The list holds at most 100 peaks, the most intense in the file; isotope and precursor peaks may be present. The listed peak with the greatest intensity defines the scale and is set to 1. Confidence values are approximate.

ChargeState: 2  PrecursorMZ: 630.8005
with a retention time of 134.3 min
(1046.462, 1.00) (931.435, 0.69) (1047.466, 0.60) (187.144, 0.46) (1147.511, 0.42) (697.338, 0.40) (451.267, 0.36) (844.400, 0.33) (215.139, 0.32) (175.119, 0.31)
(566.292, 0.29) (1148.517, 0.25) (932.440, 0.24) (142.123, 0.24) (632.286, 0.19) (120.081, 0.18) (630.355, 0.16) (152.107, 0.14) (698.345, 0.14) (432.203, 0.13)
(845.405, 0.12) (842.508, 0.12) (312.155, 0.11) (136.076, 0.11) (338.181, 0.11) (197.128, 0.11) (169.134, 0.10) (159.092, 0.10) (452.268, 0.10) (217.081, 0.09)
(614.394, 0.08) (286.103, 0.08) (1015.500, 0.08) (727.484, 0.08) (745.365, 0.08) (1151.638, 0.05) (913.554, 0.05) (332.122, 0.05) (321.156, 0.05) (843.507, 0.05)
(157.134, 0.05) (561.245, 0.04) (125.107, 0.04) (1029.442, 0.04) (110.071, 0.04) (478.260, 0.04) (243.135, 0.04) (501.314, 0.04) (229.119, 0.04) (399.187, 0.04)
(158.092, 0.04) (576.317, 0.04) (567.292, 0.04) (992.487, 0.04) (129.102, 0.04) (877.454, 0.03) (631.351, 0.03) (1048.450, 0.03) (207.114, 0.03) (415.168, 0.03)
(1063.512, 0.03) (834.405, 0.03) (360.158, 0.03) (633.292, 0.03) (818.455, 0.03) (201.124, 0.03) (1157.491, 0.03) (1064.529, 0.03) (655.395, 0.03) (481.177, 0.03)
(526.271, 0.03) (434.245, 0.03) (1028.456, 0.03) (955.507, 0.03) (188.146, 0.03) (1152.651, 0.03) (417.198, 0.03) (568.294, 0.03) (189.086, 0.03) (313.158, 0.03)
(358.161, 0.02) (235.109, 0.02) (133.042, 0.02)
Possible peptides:
1. LTDSFMDLYR, secure, 99%
Calculated mass: 1259.5856 Da
Mass error: +0.7 ppm
Cleavages seen: 9 of 9
Measured neutral mass: 1259.586 Da
Order not fixed by the main ion series: none
Peak annotations:
y1+	175.12
y2+	338.18
y3+	451.27
y4+	566.29
y5+	697.34
y6+	844.40
y7+	931.44
y8+	1046.46
y9+	1147.51
b2+	215.14
b4+	417.20
y1-NH3+	158.09
y2-NH3+	321.16
y8-H2O+	1028.46
y8-NH3+	1029.44
b2-H2O+	197.13
b3-H2O+	312.16
b4-H2O+	399.19
a2+	187.14
internal TD-CO	189.09
internal DL-CO	201.12
internal SF-CO	207.11
internal TD	217.08
internal DL	229.12
internal SF	235.11
internal MDL	360.16
internal DSFM	481.18
immonium F	120.08
immonium Y	136.08
a2+ iso1	188.15
b3-H2O+ iso1	313.16
y3+ iso1	452.27
y4+ iso1	567.29
y4+ iso2	568.29
y5+ iso1	698.35
y6+ iso1	845.41
y7+ iso1	932.44
y8+ iso1	1047.47
y9+ iso1	1148.52

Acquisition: Protein cleavage by trypsin. Instrument: Q Exactive.